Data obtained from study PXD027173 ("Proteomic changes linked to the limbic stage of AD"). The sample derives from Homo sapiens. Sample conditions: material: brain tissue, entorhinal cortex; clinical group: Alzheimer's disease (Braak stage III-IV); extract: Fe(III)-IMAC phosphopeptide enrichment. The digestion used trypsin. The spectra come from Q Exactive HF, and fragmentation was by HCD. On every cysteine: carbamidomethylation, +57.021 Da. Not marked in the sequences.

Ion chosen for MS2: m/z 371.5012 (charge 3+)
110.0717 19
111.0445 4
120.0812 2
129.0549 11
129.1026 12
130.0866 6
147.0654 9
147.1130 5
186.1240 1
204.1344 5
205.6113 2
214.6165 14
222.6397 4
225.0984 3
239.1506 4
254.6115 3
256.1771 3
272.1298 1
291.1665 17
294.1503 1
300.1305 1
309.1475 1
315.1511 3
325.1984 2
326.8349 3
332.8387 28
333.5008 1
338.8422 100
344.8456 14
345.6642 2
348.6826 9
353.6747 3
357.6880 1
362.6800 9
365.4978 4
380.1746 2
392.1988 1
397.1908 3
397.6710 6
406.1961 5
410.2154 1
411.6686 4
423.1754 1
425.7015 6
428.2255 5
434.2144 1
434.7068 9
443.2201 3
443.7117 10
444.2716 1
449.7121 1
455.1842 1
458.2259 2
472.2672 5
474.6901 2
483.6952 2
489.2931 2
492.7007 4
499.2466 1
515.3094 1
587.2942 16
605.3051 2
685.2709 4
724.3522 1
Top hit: VRS(+79.97)FDHSGK (0.99)
Modified residues: phosphorylation on S3 | Chemical formula: C44H70N15O17P | Mass error: +0.5 ppm | Intensity explained: 66% | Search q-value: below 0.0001 | Organism: Homo sapiens | Neutral mass: 1111.482 Da
Fragment matches: 110.0717 (H immonium) | 120.0812 (F immonium) | 129.1026 (y1-H2O) | 130.0866 (y1-NH3) | 147.1130 (y1) | 186.1240 (y2-H2O) | 204.1344 (y2) | 205.6113 (y4-H2O++) | 214.6165 (y4++) | 225.0984 (int(HS)) | 239.1506 (b2-NH3) | 256.1771 (b2) | 272.1298 (y5++) | 291.1665 (y3) | 294.1503 (b5-H3PO4++) | 325.1984 (b3-H3PO4) | 338.8422 (parent-H3PO4+++) | 345.6642 (y6++) | 362.6800 (b6-H3PO4++) | 365.4978 (parent-H2O+++) | 380.1746 (y7-H3PO4++) | 406.1961 (b7-H3PO4++) | 410.2154 (y4-H2O) | 411.6686 (b6++) | 423.1754 (b3) | 428.2255 (y4) | 434.7068 (b8-H3PO4++) | 455.1842 (b7++) | 458.2259 (y8-H3PO4++) | 472.2672 (b4-H3PO4) | 474.6901 (b8-H2O++) | 483.6952 (b8++) | 587.2942 (b5-H3PO4) | 685.2709 (b5) | 724.3522 (b6-H3PO4)